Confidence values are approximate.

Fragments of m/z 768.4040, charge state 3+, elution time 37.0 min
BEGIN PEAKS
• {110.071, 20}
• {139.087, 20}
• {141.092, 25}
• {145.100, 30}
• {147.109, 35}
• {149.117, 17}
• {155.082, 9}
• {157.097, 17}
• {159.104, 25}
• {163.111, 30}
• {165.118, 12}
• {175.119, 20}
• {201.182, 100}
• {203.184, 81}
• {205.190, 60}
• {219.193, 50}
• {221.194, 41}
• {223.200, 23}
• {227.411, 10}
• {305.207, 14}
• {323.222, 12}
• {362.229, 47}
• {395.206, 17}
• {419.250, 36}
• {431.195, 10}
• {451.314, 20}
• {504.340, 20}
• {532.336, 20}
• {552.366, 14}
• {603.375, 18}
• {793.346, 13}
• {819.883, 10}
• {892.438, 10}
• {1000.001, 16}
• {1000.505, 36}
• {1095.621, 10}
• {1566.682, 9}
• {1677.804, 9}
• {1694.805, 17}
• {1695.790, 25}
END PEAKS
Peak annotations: 451.314 y1 +K(itraq8), 552.366 y2 +T, 1095.621 y7, 362.229 b1 +(itraq8)-G, 419.250 b2 +G, 532.336 b3 +I, 603.375 b4 +A, 892.438 b6 +C(cam)E, 819.883 b12^2, 504.340 a3, 305.207 intact tag
Putative IDs:
1. (itraq8)-GGIAC(cam)EC(cam)RPGFELTK(itraq8) - 99%
Modified residues: an iTRAQ 8-plex tag on the N-terminus, carbamidomethylation on C5, carbamidomethylation on C7 and an iTRAQ 8-plex tag on K15
Chemical formula: C85[13C]14H163N27[15N]2O29S2
Calculated monoisotopic mass: 2302.2023 Da
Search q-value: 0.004
Observed mass: 2302.190 Da

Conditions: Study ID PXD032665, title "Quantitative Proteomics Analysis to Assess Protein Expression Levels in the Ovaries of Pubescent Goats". Sample from Capra hircus. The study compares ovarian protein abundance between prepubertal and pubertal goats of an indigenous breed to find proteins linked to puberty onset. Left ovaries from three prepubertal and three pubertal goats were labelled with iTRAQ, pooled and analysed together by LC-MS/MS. Experimental condition: strain: Anhui white goat; material: ovary; itraq mix: prepubertal and pubertal ovaries. Digestion protease: trypsin. Spectra were acquired on Q Exactive HF.